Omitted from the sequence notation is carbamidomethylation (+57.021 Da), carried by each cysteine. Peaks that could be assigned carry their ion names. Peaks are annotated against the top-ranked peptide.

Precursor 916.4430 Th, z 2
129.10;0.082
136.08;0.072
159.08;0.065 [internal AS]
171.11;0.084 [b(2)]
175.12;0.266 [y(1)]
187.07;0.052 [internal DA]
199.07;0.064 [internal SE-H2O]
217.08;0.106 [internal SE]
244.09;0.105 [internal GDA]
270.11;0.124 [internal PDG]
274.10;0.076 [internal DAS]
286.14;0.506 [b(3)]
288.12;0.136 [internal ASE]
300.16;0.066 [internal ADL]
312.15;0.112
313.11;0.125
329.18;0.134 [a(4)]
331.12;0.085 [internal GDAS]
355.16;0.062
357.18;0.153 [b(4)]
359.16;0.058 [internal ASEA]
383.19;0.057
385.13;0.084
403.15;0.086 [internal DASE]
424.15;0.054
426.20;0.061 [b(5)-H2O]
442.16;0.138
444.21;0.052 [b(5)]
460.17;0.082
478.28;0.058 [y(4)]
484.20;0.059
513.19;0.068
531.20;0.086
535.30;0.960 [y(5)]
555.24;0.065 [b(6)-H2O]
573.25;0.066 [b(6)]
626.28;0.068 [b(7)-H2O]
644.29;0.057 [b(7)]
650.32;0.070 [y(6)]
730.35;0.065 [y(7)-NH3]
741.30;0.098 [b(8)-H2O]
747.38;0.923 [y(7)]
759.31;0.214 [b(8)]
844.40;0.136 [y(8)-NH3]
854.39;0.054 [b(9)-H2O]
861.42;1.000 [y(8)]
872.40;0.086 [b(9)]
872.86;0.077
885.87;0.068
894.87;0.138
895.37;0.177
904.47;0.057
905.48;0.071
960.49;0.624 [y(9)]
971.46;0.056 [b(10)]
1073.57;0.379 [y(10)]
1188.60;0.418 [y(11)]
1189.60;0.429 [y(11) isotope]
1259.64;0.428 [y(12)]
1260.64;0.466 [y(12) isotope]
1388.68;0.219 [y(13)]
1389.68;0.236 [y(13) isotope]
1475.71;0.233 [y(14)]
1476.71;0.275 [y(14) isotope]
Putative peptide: IGDASEADLVNPDGGFVR
Conf.: near certain
Precursor error: -1.8 ppm | Explained intensity: 86% | Cleavages seen: 14 of 17 | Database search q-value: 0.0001 | Source protein: Large ribosomal subunit protein uL3 (rpl3, O26110) | Residues: 268-285 | Precursor neutral mass: 1830.871 Da | Residues whose order the peaks leave open: I1-G2, G15-V17

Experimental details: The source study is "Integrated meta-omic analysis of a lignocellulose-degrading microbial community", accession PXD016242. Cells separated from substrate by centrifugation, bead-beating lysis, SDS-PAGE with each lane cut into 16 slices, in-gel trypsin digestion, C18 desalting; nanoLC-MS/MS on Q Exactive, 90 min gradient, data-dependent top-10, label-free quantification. Recorded for this sample: organism: SEM1b microbial consortium (Ruminiclostridium thermocellum, Coprothermobacter proteolyticus, Methanothermobacter thermautotrophicus and others); material: cells from culture; medium: spruce cellulose medium; time: 13 h. Peptides were generated by digestion with trypsin. Tandem mass spectra were obtained on Q Exactive by means of HCD fragmentation.